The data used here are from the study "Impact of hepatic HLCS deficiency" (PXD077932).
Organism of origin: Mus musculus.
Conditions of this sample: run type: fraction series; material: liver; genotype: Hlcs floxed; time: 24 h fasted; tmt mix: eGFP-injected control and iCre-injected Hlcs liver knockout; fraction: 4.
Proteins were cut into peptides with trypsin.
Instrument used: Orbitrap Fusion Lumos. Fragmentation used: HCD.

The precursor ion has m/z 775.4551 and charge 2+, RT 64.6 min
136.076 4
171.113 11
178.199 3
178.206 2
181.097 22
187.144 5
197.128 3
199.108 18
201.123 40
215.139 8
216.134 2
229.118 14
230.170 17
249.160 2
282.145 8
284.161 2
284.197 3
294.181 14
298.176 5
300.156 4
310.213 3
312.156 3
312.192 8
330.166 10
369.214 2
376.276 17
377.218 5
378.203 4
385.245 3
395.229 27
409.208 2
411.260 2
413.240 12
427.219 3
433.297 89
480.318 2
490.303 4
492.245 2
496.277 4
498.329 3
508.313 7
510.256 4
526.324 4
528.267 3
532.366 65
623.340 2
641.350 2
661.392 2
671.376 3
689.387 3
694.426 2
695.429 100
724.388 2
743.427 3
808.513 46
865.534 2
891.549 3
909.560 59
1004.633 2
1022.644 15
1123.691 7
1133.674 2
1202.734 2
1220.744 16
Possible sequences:
1. DITPTLTLYVGK[+229.1629] (almost certain, 99%)
Mods: a TMT 6/10/11-plex tag on K12; Chemical formula: C69[13C]4H121N14[15N]O21; Calculated monoisotopic mass: 1548.8966 Da; Backbone bonds with an ion: 10 of 11; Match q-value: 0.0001; Protein match: Haptoglobin (Hp, Q61646); Position in protein: 157-168; Organism: Mus musculus; Residues whose order the peaks leave open: D1-I2
Ions assigned: immonium Y = 136.076, int. TP-CO = 171.113, int. TP-H2O = 181.097, int. IT-CO = 187.144, int. IT-H2O = 197.128, int. TP = 199.108, a2 = 201.123, int. IT = 215.139, b2 = 229.118, whole tag = 230.170, int. TPT-H2O = 282.145, int. ITP-H2O = 294.181, int. TPT = 300.156, b3-H2O = 312.156, int. ITP = 312.192, b3 = 330.166, y1 = 376.276, int. TLY = 378.203, b4-H2O = 409.208, int. ITPT = 413.240, b4 = 427.219, y2 = 433.297, b5-H2O = 510.256, int. PTLTL = 526.324, b5 = 528.267, y3 = 532.366, b6-H2O = 623.340, b6 = 641.350, int. PTLTLY = 689.387, y4 = 695.429, b7-H2O = 724.388, y5 = 808.513, y6-H2O = 891.549, y6 = 909.560, y7-H2O = 1004.633, y7 = 1022.644, y8 = 1123.691, y9-H2O = 1202.734, y9 = 1220.744